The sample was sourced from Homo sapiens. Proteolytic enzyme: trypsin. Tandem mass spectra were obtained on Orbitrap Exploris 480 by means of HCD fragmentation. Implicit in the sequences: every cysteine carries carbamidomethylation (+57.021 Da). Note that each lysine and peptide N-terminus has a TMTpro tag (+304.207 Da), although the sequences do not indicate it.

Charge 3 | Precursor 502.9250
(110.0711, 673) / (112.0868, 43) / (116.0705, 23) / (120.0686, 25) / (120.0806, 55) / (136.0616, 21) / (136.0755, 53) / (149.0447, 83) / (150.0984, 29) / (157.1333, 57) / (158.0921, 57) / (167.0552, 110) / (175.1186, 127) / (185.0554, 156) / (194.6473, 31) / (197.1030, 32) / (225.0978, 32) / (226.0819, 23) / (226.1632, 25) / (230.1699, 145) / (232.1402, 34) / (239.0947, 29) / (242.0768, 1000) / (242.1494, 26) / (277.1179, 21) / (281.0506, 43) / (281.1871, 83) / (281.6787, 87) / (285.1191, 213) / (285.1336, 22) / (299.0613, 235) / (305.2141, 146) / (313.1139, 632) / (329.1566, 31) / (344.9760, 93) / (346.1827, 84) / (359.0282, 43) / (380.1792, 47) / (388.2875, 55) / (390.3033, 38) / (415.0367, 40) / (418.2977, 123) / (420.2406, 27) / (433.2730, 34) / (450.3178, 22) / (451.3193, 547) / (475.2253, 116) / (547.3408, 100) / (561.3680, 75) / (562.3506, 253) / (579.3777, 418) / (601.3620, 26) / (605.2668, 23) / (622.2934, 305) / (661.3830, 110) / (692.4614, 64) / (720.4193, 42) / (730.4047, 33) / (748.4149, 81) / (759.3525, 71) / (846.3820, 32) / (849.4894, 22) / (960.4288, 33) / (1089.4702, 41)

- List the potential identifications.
    LENSHFENGR (prob. 0.99)

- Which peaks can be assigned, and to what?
  110.0711 [Imm-H], 622.2934 [y5], 305.2141 [intact tag], 175.1186 [y1], 418.2977 [b1], 475.2253 [y4], 661.3830 [b3], 547.3408 [b2], 346.1827 [y3], 748.4149 [b4], 759.3525 [y6], 158.0921 [y1-NH3], 120.0806 [Imm-F], 380.1792 [y6^2], 112.0868 [Imm-R-NH3], 720.4193 [a4], 1089.4702 [y9], 390.3033 [a1], 232.1402 [y2], 730.4047 [b4-H2O], 960.4288 [y8], 846.3820 [y7], 329.1566 [y3-NH3], 605.2668 [y5-NH3]

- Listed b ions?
  b1, b2, b3 and b4.

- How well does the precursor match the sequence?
  Theory gives m/z 502.9255; the error is then -1.0 ppm.